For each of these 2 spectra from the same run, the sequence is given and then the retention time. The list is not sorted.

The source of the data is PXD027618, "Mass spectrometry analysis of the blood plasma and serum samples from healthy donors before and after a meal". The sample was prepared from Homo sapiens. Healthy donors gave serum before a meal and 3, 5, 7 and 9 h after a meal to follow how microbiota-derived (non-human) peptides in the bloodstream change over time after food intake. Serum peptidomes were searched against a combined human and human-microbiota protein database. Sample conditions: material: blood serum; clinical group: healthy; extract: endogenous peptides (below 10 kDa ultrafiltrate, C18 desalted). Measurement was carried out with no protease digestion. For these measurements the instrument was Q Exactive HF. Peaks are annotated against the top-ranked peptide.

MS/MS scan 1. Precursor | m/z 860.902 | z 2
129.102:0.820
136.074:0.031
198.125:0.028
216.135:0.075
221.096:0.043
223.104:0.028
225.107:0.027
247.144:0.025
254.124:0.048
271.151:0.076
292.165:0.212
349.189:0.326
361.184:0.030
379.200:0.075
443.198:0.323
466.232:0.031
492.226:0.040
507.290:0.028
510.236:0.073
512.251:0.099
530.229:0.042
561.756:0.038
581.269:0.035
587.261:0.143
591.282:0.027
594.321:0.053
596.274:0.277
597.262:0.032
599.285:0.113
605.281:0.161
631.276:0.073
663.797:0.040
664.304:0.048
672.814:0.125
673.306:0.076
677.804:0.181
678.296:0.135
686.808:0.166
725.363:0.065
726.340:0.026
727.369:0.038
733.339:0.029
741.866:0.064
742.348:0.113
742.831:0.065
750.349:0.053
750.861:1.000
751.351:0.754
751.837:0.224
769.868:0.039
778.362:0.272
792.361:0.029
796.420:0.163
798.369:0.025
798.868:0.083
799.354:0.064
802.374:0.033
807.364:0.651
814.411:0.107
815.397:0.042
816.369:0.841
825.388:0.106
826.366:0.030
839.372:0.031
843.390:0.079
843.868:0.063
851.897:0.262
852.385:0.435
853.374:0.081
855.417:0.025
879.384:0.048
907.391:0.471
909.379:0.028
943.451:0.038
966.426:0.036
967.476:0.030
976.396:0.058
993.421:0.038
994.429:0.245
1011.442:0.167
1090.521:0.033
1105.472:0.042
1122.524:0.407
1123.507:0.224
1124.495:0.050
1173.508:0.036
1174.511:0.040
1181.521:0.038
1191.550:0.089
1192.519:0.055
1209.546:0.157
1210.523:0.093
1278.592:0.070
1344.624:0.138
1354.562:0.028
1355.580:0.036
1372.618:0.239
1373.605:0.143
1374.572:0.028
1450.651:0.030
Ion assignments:
mz,ion
221.10,y2 +MA
349.19,y3 +K
512.25,y4 +Y
599.29,y5 +S
727.37,y6 +K
814.41,y7 +S
943.45,y8 +E
1090.52,y9 +F
1191.55,y10 +T
1278.59,y11 +S
1450.65,y13 +GD
271.15,b2 +NR
443.20,b4 +GD
530.23,b5 +S
631.28,b6 +T
907.39,b8 +FE
994.43,b9 +S
1122.52,b10 +K
561.76,b10^2
1209.55,b11 +S
605.28,b11^2
1372.62,b12 +Y
686.81,b12^2
750.86,b13^2 +K
816.37,b14^2 +M
581.27,y5-H2O
254.12,b2-NH3
976.40,b9-H2O
1105.47,b10-NH3
1192.52,b11-NH3
596.27,b11-H2O^2
1355.58,b12-NH3
677.80,b12-H2O^2
678.30,b12-NH3^2
742.35,b13-NH3^2
807.36,b14-H2O^2
966.43,a9
851.90,precursor-H2O^2
852.39,precursor-NH3^2
198.13,int(SK-H2O)
216.14,int(SK)
292.17,int(YK)
466.23,int(SKSY)
507.29,int(KSYK)
510.24,int(SYKM)
136.07,immonium Y
Possible peptides:
1. NRGDSTFESKSYKMA, probability 0.99
Eluted at 20.2 min

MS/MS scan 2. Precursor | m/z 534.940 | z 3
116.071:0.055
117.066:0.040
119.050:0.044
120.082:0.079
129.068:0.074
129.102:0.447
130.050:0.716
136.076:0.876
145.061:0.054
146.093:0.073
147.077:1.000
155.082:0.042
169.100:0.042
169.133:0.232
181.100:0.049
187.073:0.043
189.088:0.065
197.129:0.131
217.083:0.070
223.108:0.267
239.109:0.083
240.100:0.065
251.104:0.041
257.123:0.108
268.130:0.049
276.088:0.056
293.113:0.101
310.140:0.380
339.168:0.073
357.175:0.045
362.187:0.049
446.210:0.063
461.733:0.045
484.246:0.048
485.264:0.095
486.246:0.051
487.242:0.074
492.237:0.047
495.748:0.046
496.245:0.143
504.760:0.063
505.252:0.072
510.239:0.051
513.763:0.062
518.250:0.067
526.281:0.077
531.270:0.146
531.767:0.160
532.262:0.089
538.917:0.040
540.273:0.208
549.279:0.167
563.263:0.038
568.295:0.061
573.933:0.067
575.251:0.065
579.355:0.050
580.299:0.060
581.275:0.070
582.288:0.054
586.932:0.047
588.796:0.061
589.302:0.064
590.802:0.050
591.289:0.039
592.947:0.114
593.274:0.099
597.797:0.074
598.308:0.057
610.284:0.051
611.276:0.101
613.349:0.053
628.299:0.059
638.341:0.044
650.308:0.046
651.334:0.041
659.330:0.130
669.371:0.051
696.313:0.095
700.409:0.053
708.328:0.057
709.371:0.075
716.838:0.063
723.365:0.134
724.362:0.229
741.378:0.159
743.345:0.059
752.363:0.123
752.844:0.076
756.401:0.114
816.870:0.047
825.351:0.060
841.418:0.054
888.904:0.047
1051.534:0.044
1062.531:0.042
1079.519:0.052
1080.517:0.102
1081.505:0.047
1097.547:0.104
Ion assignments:
mz,ion
147.08,y1 +Q
310.14,y2 +Y
257.12,b2 +QQ
628.30,b5 +PHH
741.38,b6 +I
513.76,b9^2 +PTS
1097.55,b10 +A
549.28,b10^2
597.80,b11^2 +P
129.07,y1-H2O
130.05,y1-NH3
293.11,y2-NH3
240.10,b2-NH3
610.28,b5-H2O
611.28,b5-NH3
723.37,b6-H2O
724.36,b6-NH3
362.19,b6-H2O^2
461.73,b8-NH3^2
504.76,b9-H2O^2
505.25,b9-NH3^2
1080.52,b10-NH3
540.27,b10-H2O^2
588.80,b11-H2O^2
589.30,b11-NH3^2
638.34,b12-H2O^2
169.13,int(PV-CO)
189.09,int(TS)
197.13,int(PV)
357.18,int(PTSA)
485.26,int(PHHI)
136.08,immonium Y
Possible peptides:
1. QQPHHIPTSAPVYQ, probability 0.99
Eluted at 21.5 min